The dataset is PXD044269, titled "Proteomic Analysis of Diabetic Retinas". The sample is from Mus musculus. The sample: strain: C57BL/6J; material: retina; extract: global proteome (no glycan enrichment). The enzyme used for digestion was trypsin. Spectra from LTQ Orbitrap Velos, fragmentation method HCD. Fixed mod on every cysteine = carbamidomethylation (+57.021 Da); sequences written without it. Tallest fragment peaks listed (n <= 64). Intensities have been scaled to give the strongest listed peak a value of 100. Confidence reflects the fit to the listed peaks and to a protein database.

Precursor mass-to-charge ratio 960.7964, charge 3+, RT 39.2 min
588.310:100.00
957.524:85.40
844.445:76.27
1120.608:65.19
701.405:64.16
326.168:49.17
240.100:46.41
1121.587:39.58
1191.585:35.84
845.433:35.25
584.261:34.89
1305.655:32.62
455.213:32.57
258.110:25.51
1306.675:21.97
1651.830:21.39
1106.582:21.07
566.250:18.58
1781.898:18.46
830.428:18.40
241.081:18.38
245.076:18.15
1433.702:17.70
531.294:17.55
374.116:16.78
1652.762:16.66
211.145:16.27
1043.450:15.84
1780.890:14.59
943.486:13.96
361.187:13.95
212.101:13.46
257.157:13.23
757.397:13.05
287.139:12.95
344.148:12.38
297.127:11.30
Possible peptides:
1. EQPLDEEMKEAFQNAYLE[Methyl]LGGLGER, tentative
Explained peaks: {"PL internal": 211.145, "b2-H2O": 240.100, "b2-NH3": 241.081, "DE internal": 245.076, "b2": 258.110, "y2-NH3": 287.139, "y3": 361.187, "PLDE internal": 455.213, "y5": 531.294, "b5-NH3": 566.250, "PLDEE internal": 584.261, "y6": 588.310, "y7": 701.405, "y8": 844.445, "y9": 957.524, "y10": 1120.608, "y12": 1305.655, "y15": 1651.830, "y16": 1780.890, "y16 13C": 1781.898}